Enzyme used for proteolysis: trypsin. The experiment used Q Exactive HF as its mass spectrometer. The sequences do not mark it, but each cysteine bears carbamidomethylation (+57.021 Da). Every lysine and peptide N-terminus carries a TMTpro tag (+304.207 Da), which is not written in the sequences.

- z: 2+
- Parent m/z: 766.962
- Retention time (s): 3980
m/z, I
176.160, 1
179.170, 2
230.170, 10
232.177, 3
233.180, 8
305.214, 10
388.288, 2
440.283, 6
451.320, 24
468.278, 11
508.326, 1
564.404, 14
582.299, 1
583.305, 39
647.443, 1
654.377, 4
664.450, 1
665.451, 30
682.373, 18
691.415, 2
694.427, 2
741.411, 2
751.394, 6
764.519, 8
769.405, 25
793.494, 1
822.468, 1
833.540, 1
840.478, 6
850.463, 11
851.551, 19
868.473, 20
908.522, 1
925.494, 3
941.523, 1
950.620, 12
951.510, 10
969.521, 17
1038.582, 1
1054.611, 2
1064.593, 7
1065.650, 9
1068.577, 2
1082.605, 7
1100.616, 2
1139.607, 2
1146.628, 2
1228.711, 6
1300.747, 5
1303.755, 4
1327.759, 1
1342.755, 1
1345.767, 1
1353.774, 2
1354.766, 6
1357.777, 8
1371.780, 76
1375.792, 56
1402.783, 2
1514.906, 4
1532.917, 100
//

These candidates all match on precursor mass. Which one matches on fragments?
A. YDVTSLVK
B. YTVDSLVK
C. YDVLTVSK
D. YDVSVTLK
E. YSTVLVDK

D, which is YDVSVTLK.

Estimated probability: 0.99
Fragment ions: 451.320 -> y1, 564.404 -> y2, 665.451 -> y3, 764.519 -> y4, 851.551 -> y5, 950.620 -> y6, 1065.650 -> y7, 468.278 -> b1, 583.305 -> b2, 682.373 -> b3, 769.405 -> b4, 868.473 -> b5, 969.521 -> b6, 1082.605 -> b7, 647.443 -> y3-H2O, 833.540 -> y5-H2O, 751.394 -> b4-H2O, 850.463 -> b5-H2O, 951.510 -> b6-H2O, 1064.593 -> b7-H2O, 440.283 -> a1, 654.377 -> a3, 741.411 -> a4, 840.478 -> a5, 941.523 -> a6, 1054.611 -> a7, 1532.917 -> prec, 305.214 -> whole tag